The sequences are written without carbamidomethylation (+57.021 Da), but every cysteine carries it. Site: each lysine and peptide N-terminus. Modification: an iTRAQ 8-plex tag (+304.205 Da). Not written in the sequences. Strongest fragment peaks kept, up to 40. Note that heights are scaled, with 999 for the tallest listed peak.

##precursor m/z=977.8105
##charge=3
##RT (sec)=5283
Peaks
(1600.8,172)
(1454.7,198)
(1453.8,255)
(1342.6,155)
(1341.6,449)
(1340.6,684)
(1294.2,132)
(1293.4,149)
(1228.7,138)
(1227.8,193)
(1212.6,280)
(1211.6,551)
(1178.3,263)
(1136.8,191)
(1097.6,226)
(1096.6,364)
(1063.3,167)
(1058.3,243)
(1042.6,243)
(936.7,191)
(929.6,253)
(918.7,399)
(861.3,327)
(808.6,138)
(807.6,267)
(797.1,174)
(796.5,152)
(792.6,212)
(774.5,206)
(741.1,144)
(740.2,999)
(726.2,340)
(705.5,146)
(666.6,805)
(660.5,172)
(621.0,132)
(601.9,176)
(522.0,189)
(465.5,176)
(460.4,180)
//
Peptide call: ETGLSHLCEFIEDCEFTVLATR, 0.99
PTMs: only the fixed ones | Elemental formula: C120[13C]7H199N32[15N]O42S2 | Precursor mass error: -0.0 ppm | Intensity explained: 87% | Bond coverage: 15 of 21 | From protein: Coatomer subunit gamma-1 (Copg1, Q4AEF8) | Observed mass: 2930.410 Da
Annotation: y4 at 460.4 | b6++ at 465.5 | b7++ at 522.0 | b8++ at 601.9 | y6 at 660.5 | b9++ at 666.6 | b4 at 705.5 | b10++ at 740.2 | b5-H2O at 774.5 | b5 at 792.6 | b11++ at 796.5 | y7 at 807.6 | y7 iso1 at 808.6 | b12++ at 861.3 | b13++ at 918.7 | b6 at 929.6 | y8 at 936.7 | b7 at 1042.6 | b15++ at 1063.3 | y9 at 1096.6 | y9 iso1 at 1097.6 | b16++ at 1136.8 | b17-H2O++ at 1178.3 | y10 at 1211.6 | y10 iso1 at 1212.6 | b18-H2O++ at 1227.8 | b19++ at 1293.4 | y11 at 1340.6 | y11 iso1 at 1341.6 | y12 at 1453.8 | y12 iso1 at 1454.7 | y13 at 1600.8

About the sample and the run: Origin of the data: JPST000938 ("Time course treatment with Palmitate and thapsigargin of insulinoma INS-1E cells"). Material from Rattus rattus was analysed. Recorded for this sample: material: INS-1E insulinoma cells; strain: INS-1E. Digested with trypsin. Peptides were fragmented with CID and the spectra were recorded on LTQ Orbitrap Velos. Expect fragment mass errors of up to 0.5 m/z.